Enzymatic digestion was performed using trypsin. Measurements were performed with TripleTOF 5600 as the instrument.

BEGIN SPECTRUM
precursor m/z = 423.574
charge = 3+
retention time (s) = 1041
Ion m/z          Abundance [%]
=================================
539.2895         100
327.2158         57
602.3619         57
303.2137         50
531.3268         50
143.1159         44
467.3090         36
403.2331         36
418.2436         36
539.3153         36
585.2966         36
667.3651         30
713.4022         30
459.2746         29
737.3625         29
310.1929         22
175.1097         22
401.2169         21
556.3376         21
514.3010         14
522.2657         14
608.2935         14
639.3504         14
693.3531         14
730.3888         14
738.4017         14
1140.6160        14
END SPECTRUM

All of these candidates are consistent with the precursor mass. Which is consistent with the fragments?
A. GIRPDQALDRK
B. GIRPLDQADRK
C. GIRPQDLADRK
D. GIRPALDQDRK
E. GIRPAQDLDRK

Option A: GIRPDQALDRK. How many b and y ions match? 8 for A, 3 for B, 5 for C, 3 for D and 5 for E.

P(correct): 99%
Ion assignments:
539.2895 b(5)
327.2158 b(3)
602.3619 y(5)
303.2137 y(2)
531.3268 y(4)
143.1159 a(2)
418.2436 y(3)
667.3651 b(6)
713.4022 y(6)-NH3
310.1929 b(3)-NH3
401.2169 y(3)-NH3
514.3010 y(4)-NH3
522.2657 b(5)-NH3
738.4017 b(7)